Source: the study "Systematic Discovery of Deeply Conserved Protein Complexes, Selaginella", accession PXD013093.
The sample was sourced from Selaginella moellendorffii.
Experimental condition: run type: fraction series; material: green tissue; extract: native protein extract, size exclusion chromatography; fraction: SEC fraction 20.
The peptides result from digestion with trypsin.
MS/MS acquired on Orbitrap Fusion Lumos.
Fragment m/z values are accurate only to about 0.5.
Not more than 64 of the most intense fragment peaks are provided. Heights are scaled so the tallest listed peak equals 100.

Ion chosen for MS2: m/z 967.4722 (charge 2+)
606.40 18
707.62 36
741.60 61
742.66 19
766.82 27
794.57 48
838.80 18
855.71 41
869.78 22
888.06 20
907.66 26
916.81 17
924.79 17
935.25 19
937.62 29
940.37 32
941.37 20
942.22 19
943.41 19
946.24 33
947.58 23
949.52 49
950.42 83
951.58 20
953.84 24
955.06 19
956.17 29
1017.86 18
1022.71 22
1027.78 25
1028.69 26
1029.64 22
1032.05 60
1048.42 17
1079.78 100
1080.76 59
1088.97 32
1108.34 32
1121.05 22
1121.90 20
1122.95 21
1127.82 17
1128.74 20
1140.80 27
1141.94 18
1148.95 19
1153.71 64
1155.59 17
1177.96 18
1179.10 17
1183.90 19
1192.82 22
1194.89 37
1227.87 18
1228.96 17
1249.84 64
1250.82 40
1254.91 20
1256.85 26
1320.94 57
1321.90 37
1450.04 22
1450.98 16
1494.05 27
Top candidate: EELLEAGLGDLSTSTDQR, near certain, 99%
Modified residues: none
Formula: C79H132N22O34
Error: +1.1 ppm
Explained intensity: 38%
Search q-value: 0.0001
From protein: t-SNARE coiled-coil homology domain-containing protein (SELMODRAFT_146421, D8REG6)
Residues: 101-118
Taxon: Selaginella moellendorffii
Residues the ladder does not order: S14-R18
Fragment matches:
ion	m/z
y5	606.40
y6	707.62
y7	794.57
y16^2	838.80
b8	855.71
y8	907.66
y9	1022.71
b10	1027.78
y10	1079.78
y10+i	1080.76
b11	1140.80
b11+i	1141.94
y11	1192.82
b12	1227.87
b12+i	1228.96
y12	1249.84
y12+i	1250.82
y13	1320.94
y13+i	1321.90
y14	1450.04
y14+i	1450.98